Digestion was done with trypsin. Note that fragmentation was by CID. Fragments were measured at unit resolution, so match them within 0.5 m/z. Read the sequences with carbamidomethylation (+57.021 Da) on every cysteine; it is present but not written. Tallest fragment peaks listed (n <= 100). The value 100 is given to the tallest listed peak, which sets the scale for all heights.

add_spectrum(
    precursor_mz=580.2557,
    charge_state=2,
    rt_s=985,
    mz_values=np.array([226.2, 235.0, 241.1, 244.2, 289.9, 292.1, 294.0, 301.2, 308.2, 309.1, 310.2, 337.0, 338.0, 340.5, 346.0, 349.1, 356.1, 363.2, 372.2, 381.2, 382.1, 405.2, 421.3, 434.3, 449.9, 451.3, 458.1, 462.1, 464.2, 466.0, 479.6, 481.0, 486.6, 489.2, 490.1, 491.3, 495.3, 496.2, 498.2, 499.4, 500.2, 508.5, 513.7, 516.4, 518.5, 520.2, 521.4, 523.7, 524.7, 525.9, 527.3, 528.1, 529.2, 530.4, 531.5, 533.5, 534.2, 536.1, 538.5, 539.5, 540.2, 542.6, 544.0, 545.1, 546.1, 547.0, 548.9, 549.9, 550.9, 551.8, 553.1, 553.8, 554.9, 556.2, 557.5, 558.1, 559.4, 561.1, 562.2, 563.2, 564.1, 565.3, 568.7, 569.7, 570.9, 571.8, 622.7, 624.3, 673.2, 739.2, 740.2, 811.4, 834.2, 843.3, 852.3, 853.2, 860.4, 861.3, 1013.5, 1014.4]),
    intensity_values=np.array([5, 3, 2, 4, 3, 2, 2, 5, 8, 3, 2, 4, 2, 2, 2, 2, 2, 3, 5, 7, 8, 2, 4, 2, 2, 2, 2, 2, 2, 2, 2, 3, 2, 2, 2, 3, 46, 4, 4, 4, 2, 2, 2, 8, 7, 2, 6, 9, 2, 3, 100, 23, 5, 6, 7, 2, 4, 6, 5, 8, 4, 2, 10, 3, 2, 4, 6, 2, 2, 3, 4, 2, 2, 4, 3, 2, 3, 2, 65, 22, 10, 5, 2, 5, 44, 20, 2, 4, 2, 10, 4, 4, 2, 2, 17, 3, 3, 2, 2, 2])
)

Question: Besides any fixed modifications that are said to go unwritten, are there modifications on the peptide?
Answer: None.

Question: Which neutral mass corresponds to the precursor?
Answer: The m/z less the proton mass (1.00728), all multiplied by 2, is 1158.497 Da.

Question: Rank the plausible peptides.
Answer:
* LGHIDCDSDK, firm, 99%

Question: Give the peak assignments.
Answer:
495.3,y8++
570.9,parent-H2O++
852.3,y7+
739.2,y6+
523.7,y9++
308.2,b3+
740.2,y6+ isotope
244.2,y2-H2O+
811.4,b7+
624.3,y5+
421.3,b4+
853.2,y7+ isotope
464.2,y4+
1013.5,b9+

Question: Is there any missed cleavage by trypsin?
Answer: No missed cleavages.

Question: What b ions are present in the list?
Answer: b3, b4, b7 and b9.

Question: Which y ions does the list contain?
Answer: y4, y5, y6, y7, y8 and y9.

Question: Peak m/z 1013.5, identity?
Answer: The identity of the m/z 1013.5 peak is b9+: the first 9 residues (LGHIDCDSD), charge 1+.